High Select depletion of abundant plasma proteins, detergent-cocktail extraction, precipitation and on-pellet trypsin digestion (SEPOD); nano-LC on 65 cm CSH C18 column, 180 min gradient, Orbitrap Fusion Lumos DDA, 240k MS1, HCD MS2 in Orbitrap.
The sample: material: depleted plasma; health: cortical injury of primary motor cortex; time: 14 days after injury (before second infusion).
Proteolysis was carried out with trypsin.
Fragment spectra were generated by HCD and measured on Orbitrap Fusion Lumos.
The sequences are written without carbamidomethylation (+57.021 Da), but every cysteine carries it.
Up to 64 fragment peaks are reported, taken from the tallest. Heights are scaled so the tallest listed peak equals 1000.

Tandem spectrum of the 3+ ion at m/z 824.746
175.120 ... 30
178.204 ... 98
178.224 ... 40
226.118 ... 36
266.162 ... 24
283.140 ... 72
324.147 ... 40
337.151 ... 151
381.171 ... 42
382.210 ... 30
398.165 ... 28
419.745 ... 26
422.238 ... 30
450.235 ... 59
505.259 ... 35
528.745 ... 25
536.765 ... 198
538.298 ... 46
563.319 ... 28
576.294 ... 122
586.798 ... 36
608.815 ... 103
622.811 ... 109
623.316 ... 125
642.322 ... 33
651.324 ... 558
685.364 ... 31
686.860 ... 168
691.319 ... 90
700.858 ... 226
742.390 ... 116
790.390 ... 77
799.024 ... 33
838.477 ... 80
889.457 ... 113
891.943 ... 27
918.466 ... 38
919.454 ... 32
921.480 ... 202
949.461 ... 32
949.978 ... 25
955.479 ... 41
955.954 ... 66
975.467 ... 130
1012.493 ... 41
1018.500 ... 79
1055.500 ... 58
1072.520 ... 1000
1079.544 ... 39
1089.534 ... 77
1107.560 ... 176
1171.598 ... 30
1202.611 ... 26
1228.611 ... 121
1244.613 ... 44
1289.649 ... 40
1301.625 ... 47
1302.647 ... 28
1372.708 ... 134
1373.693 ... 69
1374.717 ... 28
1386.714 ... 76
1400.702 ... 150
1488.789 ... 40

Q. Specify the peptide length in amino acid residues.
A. The peptide is 23 residues long.

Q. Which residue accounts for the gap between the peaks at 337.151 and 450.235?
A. Delta = 113.084; match: leucine or isoleucine (L/I) (residue mass 113.084).

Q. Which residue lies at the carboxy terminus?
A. R = arginine.

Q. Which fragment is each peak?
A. y1+ 175.120, y5+ 505.259, y6+ 576.294, y7+ 691.319, y8+ 790.390, y10+ 975.467, y11+ 1072.520, y11++ 536.765, y12+ 1171.598, y13+ 1228.611, b3+ 337.151, b4+ 450.235, b5+ 563.319, b8+ 921.480, b9+ 1107.560, b10+ 1244.613, b10++ 622.811, b11++ 651.324, b12+ 1400.702, b12++ 700.858, y11-NH3+ 1055.500, b11-H2O++ 642.322, a4+ 422.238, a12+ 1372.708, internal-PQ 226.118, internal-PGQ 283.140, internal-WH 324.147, internal-VPGQ 382.210, b10++ isotope 623.316

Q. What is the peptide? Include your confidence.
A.
1) (-17.03)-QPQLISRDWHGVPGQVDAAMAGR | 99%